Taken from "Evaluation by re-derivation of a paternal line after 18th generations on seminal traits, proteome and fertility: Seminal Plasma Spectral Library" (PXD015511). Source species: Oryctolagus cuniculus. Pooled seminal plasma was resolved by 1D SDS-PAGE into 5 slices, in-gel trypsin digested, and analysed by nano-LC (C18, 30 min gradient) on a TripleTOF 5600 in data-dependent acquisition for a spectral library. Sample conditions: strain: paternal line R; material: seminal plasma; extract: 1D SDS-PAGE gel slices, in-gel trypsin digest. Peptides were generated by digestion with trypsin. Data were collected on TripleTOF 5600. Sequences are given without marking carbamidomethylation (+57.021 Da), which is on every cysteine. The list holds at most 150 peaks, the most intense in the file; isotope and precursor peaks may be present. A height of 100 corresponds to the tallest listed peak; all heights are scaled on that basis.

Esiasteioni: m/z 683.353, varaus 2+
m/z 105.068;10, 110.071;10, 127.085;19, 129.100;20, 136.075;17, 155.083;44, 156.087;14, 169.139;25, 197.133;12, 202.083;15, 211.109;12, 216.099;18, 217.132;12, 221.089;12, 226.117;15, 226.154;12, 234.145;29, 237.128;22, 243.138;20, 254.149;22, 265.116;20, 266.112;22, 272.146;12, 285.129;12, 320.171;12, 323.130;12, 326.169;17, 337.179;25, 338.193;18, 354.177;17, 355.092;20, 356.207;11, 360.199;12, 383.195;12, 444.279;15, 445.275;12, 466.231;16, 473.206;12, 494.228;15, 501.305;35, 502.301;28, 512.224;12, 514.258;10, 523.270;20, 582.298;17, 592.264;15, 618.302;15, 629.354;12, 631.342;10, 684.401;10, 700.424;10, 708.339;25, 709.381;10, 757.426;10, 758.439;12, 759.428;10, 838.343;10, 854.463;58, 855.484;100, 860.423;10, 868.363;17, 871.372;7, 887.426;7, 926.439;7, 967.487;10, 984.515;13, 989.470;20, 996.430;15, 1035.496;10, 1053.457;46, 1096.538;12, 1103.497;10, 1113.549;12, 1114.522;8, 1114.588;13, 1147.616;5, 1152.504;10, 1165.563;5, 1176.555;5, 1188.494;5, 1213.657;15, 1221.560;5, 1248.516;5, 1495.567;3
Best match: GPVEEPGAQGPLSK (0.99)
Mods: none | Chemical formula: C59H96N16O21 | Monoisotopic mass: 1364.6936 Da | Species: Oryctolagus cuniculus | Order taken from the database: G1-P2, G7-A8, P11-L12, S13-K14
Fragment assignments: 127.085 -> a2, 155.083 -> b2, 226.117 -> internal PGA, 226.154 -> a3, 234.145 -> y2, 254.149 -> b3, 326.169 -> internal PVE, 354.177 -> internal PGAQ, 383.195 -> b4, 444.279 -> y4, 494.228 -> b5-H2O, 501.305 -> y5, 629.354 -> y6, 757.426 -> y8, 854.463 -> y9